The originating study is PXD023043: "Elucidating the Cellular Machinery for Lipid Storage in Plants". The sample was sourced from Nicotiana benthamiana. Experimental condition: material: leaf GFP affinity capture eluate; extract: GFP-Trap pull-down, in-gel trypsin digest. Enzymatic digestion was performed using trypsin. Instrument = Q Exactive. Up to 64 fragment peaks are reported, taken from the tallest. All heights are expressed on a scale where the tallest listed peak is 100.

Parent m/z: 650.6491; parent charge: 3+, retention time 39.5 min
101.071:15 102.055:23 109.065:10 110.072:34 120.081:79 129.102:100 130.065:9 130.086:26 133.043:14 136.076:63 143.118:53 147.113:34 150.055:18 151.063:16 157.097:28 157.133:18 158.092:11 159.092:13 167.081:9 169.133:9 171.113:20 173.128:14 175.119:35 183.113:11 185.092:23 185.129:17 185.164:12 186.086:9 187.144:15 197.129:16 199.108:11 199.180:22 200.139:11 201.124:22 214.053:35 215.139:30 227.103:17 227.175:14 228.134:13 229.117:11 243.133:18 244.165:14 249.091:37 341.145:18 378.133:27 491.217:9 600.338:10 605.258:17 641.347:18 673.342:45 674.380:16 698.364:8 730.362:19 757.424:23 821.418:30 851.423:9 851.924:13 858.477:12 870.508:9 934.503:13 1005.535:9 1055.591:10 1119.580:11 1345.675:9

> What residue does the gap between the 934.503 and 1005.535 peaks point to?
The spacing of 71.032 matches alanine (A), whose residue mass is 71.037.

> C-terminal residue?
Lysine, written K.

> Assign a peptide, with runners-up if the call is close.
TM(+15.99)EINPENAIM(+15.99)EELRK, confident

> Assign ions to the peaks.
102.055: E immonium
129.102: y1-H2O
130.086: y1-NH3
147.113: y1
185.092: b2-CH4SO
200.139: y3-NH3 2+
249.091: b2
341.145: internal-NPE
378.133: b3
491.217: b4
605.258: b5
641.347: y11-CH4SO 2+
673.342: y11 2+
674.380: y5
698.364: y12-CH4SO 2+
730.362: y12 2+
757.424: y6-CH4SO
821.418: y6
851.423: y14 2+
851.924: y14 2+ M+1
870.508: y7-CH4SO
934.503: y7
1005.535: y8
1119.580: y9
1345.675: y11